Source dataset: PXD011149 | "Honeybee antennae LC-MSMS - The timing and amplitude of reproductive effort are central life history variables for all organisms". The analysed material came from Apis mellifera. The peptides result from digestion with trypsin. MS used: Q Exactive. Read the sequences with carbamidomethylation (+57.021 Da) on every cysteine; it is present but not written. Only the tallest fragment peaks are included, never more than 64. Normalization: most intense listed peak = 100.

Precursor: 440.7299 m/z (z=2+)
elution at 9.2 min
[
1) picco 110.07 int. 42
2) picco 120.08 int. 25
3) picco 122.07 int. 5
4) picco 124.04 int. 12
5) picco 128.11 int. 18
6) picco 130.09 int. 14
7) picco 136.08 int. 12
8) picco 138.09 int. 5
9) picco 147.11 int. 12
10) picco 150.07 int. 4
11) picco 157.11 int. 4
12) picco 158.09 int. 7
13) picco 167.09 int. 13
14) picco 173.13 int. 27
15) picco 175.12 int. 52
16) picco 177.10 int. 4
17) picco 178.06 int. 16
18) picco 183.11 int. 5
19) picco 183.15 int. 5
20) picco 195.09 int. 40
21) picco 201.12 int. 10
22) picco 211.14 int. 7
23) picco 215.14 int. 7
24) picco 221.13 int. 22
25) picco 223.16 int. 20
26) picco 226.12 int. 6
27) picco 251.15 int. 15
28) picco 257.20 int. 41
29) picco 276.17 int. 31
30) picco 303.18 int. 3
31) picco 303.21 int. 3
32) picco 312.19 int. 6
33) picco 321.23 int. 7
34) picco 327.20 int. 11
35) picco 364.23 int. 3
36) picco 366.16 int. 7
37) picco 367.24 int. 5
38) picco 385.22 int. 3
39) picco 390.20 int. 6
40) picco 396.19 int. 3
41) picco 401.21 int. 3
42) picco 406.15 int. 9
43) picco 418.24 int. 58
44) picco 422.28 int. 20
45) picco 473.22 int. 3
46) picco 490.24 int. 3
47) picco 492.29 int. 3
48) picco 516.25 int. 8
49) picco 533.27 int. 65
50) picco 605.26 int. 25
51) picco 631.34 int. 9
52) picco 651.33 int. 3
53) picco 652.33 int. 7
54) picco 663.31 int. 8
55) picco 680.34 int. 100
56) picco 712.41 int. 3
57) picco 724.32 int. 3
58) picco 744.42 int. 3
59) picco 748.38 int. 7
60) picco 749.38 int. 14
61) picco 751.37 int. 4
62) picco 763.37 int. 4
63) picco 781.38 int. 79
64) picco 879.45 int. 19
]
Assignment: VTFDKDR, 99%
Error: +0.2 ppm
Share of listed intensity explained: 46%
Species: Apis mellifera
Marked peaks: 120.08 (imm. F); 157.11 (y1-H2O); 158.09 (y1-NH3); 173.13 (a2); 175.12 (y1); 183.11 (b2-H2O); 201.12 (b2); 401.21 (y3-NH3); 418.24 (y3); 516.25 (y4-NH3); 533.27 (y4); 663.31 (y5-NH3); 680.34 (y5); 763.37 (y6-H2O); 781.38 (y6)